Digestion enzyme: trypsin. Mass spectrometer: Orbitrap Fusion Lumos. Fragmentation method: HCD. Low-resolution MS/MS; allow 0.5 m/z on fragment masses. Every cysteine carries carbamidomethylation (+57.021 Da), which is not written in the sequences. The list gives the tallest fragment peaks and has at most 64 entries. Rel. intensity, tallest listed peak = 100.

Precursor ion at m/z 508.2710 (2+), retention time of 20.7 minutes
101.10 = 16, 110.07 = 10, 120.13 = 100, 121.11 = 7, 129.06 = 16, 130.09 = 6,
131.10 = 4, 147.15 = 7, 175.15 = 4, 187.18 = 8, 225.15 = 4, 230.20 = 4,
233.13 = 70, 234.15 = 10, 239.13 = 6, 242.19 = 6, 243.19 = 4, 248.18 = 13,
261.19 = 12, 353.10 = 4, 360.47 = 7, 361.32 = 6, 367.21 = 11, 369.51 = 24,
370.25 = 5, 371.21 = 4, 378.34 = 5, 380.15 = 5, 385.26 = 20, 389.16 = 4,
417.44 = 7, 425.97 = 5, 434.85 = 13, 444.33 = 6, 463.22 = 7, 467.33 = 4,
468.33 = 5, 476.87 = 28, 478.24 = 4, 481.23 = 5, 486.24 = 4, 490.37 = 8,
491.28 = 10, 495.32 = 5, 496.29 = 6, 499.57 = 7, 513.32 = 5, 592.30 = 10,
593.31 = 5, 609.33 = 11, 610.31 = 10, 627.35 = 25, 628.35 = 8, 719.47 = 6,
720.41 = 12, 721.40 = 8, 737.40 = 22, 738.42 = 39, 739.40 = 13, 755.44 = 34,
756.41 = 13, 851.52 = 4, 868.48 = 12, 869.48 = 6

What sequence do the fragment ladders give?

The uncharged mass of the precursor at m/z 508.2710 (2+) is 1014.527 Da.

Take water plus a proton (19.018) as the start and read the y series from the C-terminus:
y1 147.15: +128.13 = K/Q
y2 248.18: +101.03 = T
y3 385.26: +137.08 = H
y4 513.32: +128.06 = K/Q
y5 627.35: +114.03 = N
y6 755.44: +128.09 = K/Q
y7 868.48: +113.04 = L/I
Difference between MH+ and the last y ion: 147.05 = F

b ions in order from the N-terminus, measured from a proton (1.007):
b2 261.19: +260.18 = tentatively E + M, or F + L/I, or L/I + M(+15.99), or P + Y, order unknown
b3 389.16: +127.97 = K/Q
b? 869.48: +480.32 = a stretch of undetermined residues
Remaining mass between the last b ion and MH+ - H2O: 128.04 = K/Q

Match: FLQNQHTK, calculated mass 1014.525 Da. The steps do not tell L from I or K from Q, so the letters chosen there are not shown by the ladders.

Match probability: 99%
Peak labels: a2 = 233.13, y6-NH3 = 738.42, y6 = 755.44, y5 = 627.35, y6-H2O = 737.40, y3 = 385.26, y1-H2O = 129.06, y7^2 = 434.85, y6-NH3 iso1 = 739.40, y6 iso1 = 756.41, y2 = 248.18, y7 = 868.48, b2 = 261.19, y5-H2O = 609.33, y3-H2O = 367.21, imm H = 110.07, y5 iso1 = 628.35, y1 = 147.15, b7 = 869.48, y4-NH3 = 496.29, y6^2 = 378.34, y4-H2O = 495.32, y4 = 513.32, b3 = 389.16, y2-H2O = 230.20, b4-NH3 = 486.24